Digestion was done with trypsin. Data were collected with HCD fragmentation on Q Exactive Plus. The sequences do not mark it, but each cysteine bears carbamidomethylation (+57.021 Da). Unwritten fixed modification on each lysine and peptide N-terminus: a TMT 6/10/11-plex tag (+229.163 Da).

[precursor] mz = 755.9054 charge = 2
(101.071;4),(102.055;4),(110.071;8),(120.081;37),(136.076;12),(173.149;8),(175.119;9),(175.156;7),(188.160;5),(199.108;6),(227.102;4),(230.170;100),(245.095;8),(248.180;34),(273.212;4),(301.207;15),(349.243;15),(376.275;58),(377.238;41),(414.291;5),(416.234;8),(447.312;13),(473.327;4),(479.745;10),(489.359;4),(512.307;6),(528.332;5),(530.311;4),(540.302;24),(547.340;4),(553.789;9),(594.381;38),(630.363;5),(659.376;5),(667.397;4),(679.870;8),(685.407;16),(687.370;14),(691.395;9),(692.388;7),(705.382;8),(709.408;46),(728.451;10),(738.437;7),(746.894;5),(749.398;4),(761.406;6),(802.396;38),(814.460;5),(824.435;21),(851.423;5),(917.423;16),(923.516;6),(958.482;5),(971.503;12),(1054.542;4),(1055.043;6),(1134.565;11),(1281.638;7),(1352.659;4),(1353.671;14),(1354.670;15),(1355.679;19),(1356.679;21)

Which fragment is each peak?
376.275: y1
447.312: y2
594.381: y3
709.408: y4
824.435: y5
971.503: y6
1134.565: y7
377.238: b1
540.302: b2
687.370: b3
802.396: b4
917.423: b5
691.395: y4-H2O
692.388: y4-NH3
349.243: a1
512.307: a2
659.376: a3
746.894: prec-H2O++
120.081: F immonium
136.076: Y immonium
230.170: cleaved tag

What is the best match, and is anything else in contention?
FYFN(deam)DFAK
Confidence in the match: secure

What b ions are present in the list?
b1, b2, b3, b4 and b5.

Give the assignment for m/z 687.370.
Ion b3 is the peak at m/z 687.370: the first 3 residues (FYF), charge 1+.

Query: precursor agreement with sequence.
Theoretical m/z = 755.9028, thus error = +3.5 ppm.